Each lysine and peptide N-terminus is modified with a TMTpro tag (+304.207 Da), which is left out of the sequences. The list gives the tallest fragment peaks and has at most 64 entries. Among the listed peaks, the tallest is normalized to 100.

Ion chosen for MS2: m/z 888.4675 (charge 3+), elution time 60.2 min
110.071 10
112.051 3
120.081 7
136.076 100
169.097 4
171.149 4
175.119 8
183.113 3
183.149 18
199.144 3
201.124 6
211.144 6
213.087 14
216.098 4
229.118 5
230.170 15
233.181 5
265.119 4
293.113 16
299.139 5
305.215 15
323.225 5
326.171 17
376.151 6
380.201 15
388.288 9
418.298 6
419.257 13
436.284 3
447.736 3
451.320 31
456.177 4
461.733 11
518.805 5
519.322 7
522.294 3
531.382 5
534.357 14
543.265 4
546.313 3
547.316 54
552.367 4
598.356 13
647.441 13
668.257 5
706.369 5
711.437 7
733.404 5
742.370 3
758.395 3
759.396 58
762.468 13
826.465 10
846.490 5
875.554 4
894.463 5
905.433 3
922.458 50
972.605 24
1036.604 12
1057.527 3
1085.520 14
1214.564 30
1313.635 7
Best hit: NQPDYYEVVSQPIDLM[+15.9949]K [secure, 99%]
Chemical formula: C107[13C]14H189N23[15N]4O37S
Calculated mass: 2662.3810 Da
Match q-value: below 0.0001
Organism: Homo sapiens
Order taken from the database: P3-D4, V9-Q11, P12-I13
What each peak is:
110.071 10 none
112.051 3 none
120.081 7 none
136.076 100 Imm-Y
169.097 4 none
171.149 4 internal VV-CO
175.119 8 none
183.113 3 none
183.149 18 internal PI-CO
199.144 3 internal VV
201.124 6 internal EV-CO
211.144 6 internal PI
213.087 14 internal PD
216.098 4 internal SQ
229.118 5 internal EV
230.170 15 none
233.181 5 none
265.119 4 internal YE-CO
293.113 16 internal YE
299.139 5 none
305.215 15 cleaved tag
323.225 5 none
326.171 17 internal PID
376.151 6 internal PDY
380.201 15 none
388.288 9 none
418.298 6 none
419.257 13 b1
436.284 3 none
447.736 3 none
451.320 31 y1
456.177 4 internal YYE
461.733 11 none
518.805 5 y6(2+)
519.322 7 a2
522.294 3 none
531.382 5 none
534.357 14 y2-CH4SO
543.265 4 none
546.313 3 none
547.316 54 b2
552.367 4 none
598.356 13 y2
647.441 13 y3-CH4SO
668.257 5 internal PDYYE
706.369 5 y15(3+)
711.437 7 y3
733.404 5 none
742.370 3 b4-NH3
758.395 3 none
759.396 58 b4
762.468 13 y4-CH4SO
826.465 10 y4
846.490 5 none
875.554 4 y5-CH4SO
894.463 5 a5
905.433 3 b5-NH3
922.458 50 b5
972.605 24 y6-CH4SO
1036.604 12 y6
1057.527 3 a6
1085.520 14 b6
1214.564 30 b7
1313.635 7 b8

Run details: The biological source of the sample is Homo sapiens. Recorded for this sample: strain: LNCaP; material: nuclear lysate. The digesting enzyme was trypsin. The peptide ions were fragmented by HCD; the mass spectrometer was Orbitrap Exploris 480.